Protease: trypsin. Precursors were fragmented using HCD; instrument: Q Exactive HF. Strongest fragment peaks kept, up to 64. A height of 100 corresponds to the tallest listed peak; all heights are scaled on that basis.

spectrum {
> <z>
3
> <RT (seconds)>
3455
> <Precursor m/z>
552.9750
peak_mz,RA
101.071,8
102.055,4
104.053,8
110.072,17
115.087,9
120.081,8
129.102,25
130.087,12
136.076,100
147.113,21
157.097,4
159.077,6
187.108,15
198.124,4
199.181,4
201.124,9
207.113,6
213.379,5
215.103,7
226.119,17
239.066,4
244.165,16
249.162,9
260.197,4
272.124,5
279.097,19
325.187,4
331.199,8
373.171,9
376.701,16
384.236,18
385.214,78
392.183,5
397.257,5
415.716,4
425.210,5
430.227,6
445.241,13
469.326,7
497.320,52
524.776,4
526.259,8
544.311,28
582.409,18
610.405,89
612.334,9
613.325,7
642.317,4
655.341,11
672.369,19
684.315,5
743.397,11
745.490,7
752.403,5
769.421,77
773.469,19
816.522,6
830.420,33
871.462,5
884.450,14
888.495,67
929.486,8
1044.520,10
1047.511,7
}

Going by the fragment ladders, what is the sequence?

The precursor at m/z 552.9750 with charge 3+ has a neutral mass of 1655.903 Da.

y-ion series, C-terminus onward, starting at 19.018 (water plus a proton):
y1 147.113: +128.095 = K
y2 244.165: +97.052 = P
y3 331.199: +87.034 = S
y4 445.241: +114.042 = N
y5 544.311: +99.070 = V
y6 672.369: +128.058 = Q
y7 769.421: +97.052 = P
y8 884.450: +115.029 = D
y9 1047.511: +163.061 = Y
What is left from the last y ion to MH+: 609.40 = residues left unassigned

Reading the b ions from the N-terminus, with a proton (1.007) as the start:
b? 384.236: +383.229 = residues left unassigned
b? 497.320: +113.084 = L/I
b? 610.405: +113.085 = L/I
b? 773.469: +163.064 = Y
b? 888.495: +115.026 = D

Partial sequence: [gap 383.229]LLYDPQVNSPK. Leu and Ile weigh the same, so both are written L.

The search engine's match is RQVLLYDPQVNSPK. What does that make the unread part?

RQV accounts for the 383.229 gap (calc. 383.228).
The peptide's calculated mass is 1655.900 Da.

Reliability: 99%
Peak assignments: immonium Q at 101.071 | y1-18 at 129.102 | y1-17 at 130.087 | immonium Y at 136.076 | y1 at 147.113 | y3-18(2+) at 157.097 | internal-PQ-28 at 198.124 | internal-PQ at 226.119 | y2 at 244.165 | b4(2+) at 249.162 | internal-YD at 279.097 | internal-PQV at 325.187 | y3 at 331.199 | y7-17(2+) at 376.701 | b3 at 384.236 | y7(2+) at 385.214 | internal-LYD at 392.183 | y4 at 445.241 | a4 at 469.326 | b4 at 497.320 | internal-PQVNS at 526.259 | y5 at 544.311 | a5 at 582.409 | b5 at 610.405 | y6-17 at 655.341 | y6 at 672.369 | y7 at 769.421 | b6 at 773.469 | b7-17 at 871.462 | y8 at 884.450 | b7 at 888.495 | y9 at 1047.511